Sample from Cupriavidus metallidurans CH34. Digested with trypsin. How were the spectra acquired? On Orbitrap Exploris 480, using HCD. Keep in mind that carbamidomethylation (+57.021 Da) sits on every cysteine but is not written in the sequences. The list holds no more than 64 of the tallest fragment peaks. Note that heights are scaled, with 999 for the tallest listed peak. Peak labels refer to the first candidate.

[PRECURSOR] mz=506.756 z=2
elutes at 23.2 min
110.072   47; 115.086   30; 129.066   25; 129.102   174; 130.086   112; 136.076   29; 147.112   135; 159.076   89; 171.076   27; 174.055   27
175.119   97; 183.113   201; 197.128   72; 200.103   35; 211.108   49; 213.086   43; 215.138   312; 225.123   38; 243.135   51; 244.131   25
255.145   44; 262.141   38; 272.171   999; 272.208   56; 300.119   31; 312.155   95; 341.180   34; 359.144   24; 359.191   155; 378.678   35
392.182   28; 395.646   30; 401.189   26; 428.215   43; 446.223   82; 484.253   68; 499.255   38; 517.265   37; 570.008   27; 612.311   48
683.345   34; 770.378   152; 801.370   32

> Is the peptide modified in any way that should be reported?
No, nothing to report.

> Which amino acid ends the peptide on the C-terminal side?
That is arginine (R).

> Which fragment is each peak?
  175.12 y1+
  272.17 y2+
  484.25 y4+
  612.31 y5+
  683.35 y6+
  770.38 y7+
  243.14 b2+
  255.15 y2-NH3+
  225.12 b2-H2O+
  312.16 b3-H2O+
  215.14 a2+
  159.08 internal SA
  200.10 internal AQ
  213.09 internal PD

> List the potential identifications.
EISAQPDPR (0.99)

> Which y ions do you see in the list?
y1, y2, y4, y5, y6 and y7.

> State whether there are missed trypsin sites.
No missed sites.

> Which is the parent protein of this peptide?
Aspartokinase (lysC, Q1LPF1), residues 56 to 64.